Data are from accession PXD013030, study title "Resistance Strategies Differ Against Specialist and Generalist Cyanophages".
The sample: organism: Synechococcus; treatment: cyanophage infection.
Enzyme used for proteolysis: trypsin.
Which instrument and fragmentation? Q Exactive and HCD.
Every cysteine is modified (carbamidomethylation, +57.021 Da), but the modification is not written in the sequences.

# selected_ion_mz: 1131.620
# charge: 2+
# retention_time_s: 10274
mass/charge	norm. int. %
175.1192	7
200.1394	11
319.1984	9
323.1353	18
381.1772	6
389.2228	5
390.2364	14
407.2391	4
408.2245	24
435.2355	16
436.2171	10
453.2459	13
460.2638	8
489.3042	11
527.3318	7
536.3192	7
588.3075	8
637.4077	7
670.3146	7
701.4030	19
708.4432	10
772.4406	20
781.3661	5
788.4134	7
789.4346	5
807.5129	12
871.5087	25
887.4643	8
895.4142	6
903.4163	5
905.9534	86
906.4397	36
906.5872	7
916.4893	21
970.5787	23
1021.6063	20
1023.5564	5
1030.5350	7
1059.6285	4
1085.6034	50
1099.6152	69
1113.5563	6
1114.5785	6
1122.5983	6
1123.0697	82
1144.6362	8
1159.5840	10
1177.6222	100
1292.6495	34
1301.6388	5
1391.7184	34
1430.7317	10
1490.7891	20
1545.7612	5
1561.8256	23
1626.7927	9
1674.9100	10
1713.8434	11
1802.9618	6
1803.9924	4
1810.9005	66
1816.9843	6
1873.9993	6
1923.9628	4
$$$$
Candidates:
- KM[+15.9949]LAQLAVVDPGSFSNVVATAK | 90%
Modifications: oxidation on M2
Calculated mass: 2261.2090 Da
Explained intensity: 50%
Bond coverage: 12 of 21
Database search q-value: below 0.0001
Order taken from the database: K1-L3, P11-G12, S13-V17, T20-K22
Fragment assignments: y2-H2O 200.14 | y3 319.20 | b3 389.22 | y4 390.24 | b4 460.26 | y5 489.30 | b6-CH4SO 637.41 | b6 701.40 | b7-CH4SO 708.44 | b7 772.44 | b8-CH4SO 807.51 | b8 871.51 | b17 2+ 887.46 | b9 970.58 | b10-CH4SO 1021.61 | y10 1023.56 | b10 1085.60 | p-CH4SO 2+ 1099.62 | y12 1177.62 | y13 1292.65 | y14 1391.72 | y15 1490.79 | y16 1561.83 | y17 1674.91 | y18 1802.96 | y19 1874.00
Another precursor seems to contribute: QPNIPPADATVENPPADLFTR, 2+, precursor 1132.07. Ions: y1 175.12 | b4 453.25 | y4 536.32 | y8 916.49 | y9 1030.54 | y10 1159.58 | y13 1430.73 | y14 1545.76 | y16 1713.84 | y17 1810.90